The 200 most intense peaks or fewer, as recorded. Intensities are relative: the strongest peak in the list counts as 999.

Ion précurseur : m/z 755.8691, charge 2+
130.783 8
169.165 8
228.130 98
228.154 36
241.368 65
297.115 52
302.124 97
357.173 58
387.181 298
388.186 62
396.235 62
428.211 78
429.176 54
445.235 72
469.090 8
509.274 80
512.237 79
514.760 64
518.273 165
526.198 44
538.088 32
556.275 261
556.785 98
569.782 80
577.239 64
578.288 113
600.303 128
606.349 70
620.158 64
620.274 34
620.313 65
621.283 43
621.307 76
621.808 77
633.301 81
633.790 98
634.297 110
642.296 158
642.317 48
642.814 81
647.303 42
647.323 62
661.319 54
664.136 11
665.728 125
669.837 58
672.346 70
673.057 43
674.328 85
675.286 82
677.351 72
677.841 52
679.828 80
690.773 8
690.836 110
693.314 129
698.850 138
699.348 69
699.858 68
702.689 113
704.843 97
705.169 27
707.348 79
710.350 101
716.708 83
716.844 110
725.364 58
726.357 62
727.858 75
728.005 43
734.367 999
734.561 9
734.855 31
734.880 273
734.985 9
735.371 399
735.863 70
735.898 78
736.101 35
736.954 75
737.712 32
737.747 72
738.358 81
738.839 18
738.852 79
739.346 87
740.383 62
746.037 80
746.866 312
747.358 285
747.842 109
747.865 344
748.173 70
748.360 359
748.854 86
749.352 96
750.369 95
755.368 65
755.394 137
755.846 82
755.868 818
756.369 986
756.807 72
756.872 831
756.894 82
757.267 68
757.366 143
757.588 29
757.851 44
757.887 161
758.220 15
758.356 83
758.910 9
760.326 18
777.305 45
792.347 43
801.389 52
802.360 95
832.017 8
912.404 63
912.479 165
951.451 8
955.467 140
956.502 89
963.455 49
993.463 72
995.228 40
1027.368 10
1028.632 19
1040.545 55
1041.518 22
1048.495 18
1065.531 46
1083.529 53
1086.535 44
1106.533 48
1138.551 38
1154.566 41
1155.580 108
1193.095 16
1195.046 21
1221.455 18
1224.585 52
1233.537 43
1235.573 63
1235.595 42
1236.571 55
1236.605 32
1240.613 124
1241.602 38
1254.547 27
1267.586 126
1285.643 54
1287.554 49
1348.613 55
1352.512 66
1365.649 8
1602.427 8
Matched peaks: 518.27 = y4, 647.32 = y5, 955.47 = y7, 1083.53 = y8, 1154.57 = y9, 642.32 = y10++, 698.85 = y11++, 228.13 = b2, 357.17 = b3, 428.21 = b4, 556.28 = b5, 693.31 = b6, 993.46 = b8, 1106.53 = b9, 1235.60 = b10, 387.18 = y3-H2O, 801.39 = y6-NH3, 1065.53 = y8-H2O, 633.30 = y10-H2O++, 633.79 = y10-NH3++, 746.87 = precursor-H2O++, 747.36 = precursor-NH3++, 755.87 = precursor++, 388.19 = y3-H2O iso1, 634.30 = y10-NH3++ iso1, 699.35 = y11++ iso1, 747.87 = precursor-NH3++ iso1, 756.37 = precursor++ iso1, 756.87 = precursor++ iso2, 1236.61 = b10 iso1
Candidates:
1. NLEAQHK(+43.01)ELEEK, probability 0.90
PTMs: carbamylation on K7
Formula: C63H103N19O24
Precursor mass error: -12.4 ppm
Cleavages seen: 10 of 11
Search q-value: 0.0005
Order not shown by the fragments: E11-K12

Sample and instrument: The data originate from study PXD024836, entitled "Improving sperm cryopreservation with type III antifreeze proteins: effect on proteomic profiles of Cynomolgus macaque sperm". Recorded for this sample: organism: Macaca fascicularis; material: sperm. Digestion of the proteins employed trypsin. These spectra were measured on timsTOF Pro.